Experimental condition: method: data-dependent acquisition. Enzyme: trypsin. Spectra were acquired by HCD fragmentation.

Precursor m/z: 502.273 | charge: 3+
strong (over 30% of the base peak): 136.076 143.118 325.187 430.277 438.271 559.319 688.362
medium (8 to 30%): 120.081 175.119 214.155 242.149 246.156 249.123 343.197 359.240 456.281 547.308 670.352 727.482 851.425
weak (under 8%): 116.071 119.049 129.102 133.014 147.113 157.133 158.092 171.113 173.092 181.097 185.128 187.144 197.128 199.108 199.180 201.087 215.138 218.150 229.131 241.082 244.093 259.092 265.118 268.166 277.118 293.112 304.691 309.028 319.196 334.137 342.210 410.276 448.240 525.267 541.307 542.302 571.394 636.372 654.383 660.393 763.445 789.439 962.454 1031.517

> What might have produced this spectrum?
(+57.02)-LATLPTYEEAIAR (confidence 90%)

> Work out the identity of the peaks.
imm Y: 136.076
a1+: 143.118
y5+: 559.319
y4+: 430.277
b3-H2O+: 325.187
y6+: 688.362
b4-H2O+: 438.271
y1+: 175.119
b2+: 242.149
y3+: 359.240
y2+: 246.156
b3+: 343.197
a2+: 214.155
y7+: 851.425
b4+: 456.281
y6-H2O+: 670.352
y2-NH3+: 229.131
int YE: 293.112
b6-H2O+: 636.372
int PT-H2O: 181.097
y5-H2O+: 541.307
int TY: 265.118
int EA: 201.087
int TL-CO: 187.144
int PT: 199.108
int AT: 173.092
int EE: 259.092
b6+: 654.383
b1+: 171.113
int AI: 185.128
int AI-CO: 157.133
y1-NH3+: 158.092
int EE-H2O: 241.082
int TL-H2O: 197.128
y3-NH3+: 342.210
y9-H2O+: 1031.517
int TL: 215.138
y9++: 525.267

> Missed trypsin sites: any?
Count: 0.

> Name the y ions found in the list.
y1, y2, y3, y4, y5, y6, y7 and y9.

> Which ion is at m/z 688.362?
The ion observed at m/z 688.362 is y6+. It represents the last 6 residues (EEAIAR), charge 1+.

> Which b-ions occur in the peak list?
b1, b2, b3, b4 and b6.